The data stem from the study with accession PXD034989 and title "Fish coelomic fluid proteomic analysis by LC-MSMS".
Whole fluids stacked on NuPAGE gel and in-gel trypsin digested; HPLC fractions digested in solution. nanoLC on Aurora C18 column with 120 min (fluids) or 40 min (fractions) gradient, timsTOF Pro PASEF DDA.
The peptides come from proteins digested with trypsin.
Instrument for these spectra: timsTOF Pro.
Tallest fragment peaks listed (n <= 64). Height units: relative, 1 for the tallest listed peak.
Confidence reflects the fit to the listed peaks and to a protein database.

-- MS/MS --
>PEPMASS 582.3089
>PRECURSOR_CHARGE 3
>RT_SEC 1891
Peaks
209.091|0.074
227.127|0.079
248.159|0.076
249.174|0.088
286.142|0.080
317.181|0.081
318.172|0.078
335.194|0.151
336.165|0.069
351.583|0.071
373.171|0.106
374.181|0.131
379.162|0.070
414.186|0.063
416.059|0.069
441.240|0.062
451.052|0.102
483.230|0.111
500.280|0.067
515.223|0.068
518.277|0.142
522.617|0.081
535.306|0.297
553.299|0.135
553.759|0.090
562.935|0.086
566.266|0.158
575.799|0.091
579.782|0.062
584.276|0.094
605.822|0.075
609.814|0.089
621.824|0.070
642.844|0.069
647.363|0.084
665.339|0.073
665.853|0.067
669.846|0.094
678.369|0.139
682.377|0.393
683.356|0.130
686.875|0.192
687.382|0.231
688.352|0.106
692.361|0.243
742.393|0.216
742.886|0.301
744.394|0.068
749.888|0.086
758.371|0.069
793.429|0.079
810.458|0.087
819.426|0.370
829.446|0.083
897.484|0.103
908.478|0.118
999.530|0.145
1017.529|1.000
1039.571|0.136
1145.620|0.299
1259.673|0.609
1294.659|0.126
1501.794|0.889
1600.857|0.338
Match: SGVELNKPTHFTVSTK
Assignment confidence: high, 99%
Mods: none; Molecular formula: C77H125N21O25; Theoretical neutral mass: 1743.9155 Da; Precursor mass error: -6.1 ppm; Share of listed intensity explained: 70%; Cleavages seen: 12 of 15; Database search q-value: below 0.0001; From protein: Filamin A (flna, A0A8C9Z0G5); Protein positions: 899-914
Annotation:
248.159  y2
335.194  y3
535.306  y5
682.377  y6
819.426  y7
1017.529  y9
1145.620  y10
1259.673  y11
686.875  y12++
1501.794  y13
1600.857  y14
829.446  y15++
553.299  y15+++
373.171  b4
605.822  b11++
317.181  y3-H2O
318.172  y3-NH3
518.277  y5-NH3
665.339  y6-NH3
999.530  y9-H2O
621.824  y11-NH3++
678.369  y12-NH3++
742.393  y13-H2O++
742.886  y13-NH3++
908.478  b9-H2O
1294.659  b12-NH3
336.165  int PTH
441.240  int NKPT
483.230  int PTHF
584.276  int PTHFT
687.382  y12++ M+1